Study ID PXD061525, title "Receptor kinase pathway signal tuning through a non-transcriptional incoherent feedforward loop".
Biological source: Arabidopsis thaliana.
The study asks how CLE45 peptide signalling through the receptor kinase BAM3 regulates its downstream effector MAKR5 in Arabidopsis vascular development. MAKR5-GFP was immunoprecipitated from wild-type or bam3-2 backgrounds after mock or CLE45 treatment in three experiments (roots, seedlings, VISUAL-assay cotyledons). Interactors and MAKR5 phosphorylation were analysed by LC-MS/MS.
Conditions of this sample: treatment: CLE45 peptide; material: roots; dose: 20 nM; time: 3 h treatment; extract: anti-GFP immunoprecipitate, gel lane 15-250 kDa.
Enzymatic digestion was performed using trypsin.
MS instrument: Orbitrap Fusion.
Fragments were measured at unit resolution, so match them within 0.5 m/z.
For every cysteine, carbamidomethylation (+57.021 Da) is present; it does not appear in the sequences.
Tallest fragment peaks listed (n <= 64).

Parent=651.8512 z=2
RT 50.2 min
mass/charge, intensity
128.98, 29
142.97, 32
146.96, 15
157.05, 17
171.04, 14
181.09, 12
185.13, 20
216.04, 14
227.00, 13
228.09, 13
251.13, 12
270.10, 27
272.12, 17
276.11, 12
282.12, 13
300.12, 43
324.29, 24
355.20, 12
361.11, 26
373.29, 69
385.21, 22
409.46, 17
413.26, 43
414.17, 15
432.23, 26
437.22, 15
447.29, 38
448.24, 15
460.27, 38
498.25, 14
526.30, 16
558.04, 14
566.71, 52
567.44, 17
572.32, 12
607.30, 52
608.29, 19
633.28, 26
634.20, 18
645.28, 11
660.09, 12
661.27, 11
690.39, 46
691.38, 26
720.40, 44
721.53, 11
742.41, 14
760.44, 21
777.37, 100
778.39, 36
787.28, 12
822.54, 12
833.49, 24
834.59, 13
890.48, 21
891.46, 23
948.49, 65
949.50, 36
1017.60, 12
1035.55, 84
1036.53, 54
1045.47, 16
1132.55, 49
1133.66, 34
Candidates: {"GLPSDLIFSPEK": "99%"}
Chemical formula: C60H95N13O19
Calculated monoisotopic mass: 1301.6867 Da
Mass error: +0.9 ppm
Intensity explained: 42%
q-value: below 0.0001
Residues whose order the peaks leave open: G1-L2, E11-K12
Annotation: 142.97 is a2, 171.04 is b2, 276.11 is y2, 355.20 is b4, 373.29 is y3, 460.27 is y4, 566.71 is y10++, 607.30 is y5, 608.29 is y5 M+1, 720.40 is y6, 721.53 is y6 M+1, 833.49 is y7, 834.59 is y7 M+1, 948.49 is y8, 949.50 is y8 M+1, 1035.55 is y9, 1036.53 is y9 M+1, 1132.55 is y10, 1133.66 is y10 M+1